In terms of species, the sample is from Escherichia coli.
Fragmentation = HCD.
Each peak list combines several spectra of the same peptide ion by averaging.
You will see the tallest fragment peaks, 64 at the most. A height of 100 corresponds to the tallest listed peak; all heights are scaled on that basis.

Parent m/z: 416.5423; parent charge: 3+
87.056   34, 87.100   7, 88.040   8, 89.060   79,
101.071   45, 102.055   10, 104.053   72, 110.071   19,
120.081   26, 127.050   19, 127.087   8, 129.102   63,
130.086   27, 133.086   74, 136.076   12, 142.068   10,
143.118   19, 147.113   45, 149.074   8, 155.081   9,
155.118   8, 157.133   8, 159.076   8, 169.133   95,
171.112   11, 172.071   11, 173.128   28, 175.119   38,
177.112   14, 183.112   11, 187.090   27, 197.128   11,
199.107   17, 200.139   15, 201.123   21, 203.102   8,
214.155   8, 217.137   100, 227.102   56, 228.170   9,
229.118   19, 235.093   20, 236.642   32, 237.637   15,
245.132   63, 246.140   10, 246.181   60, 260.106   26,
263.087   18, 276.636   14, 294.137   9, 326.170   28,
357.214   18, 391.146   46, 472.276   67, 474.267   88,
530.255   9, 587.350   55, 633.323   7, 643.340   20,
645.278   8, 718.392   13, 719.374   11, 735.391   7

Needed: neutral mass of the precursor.
(m/z − 1.00728) × 3 = 1246.605 Da.

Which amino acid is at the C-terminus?
K, that is, lysine.

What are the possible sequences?
MMQLTGNPEVK (99%)

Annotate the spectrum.
87.056 N immonium
101.071 Q immonium
102.055 E immonium
104.053 M immonium
129.102 y1-H2O
130.086 y1-NH3
147.113 y1
228.170 y2-H2O
235.093 a2
236.642 y4(2+)
246.181 y2
263.087 b2
326.170 int(PEV)
357.214 y3-H2O
391.146 b3
472.276 y4
643.340 y6
645.278 b6-NH3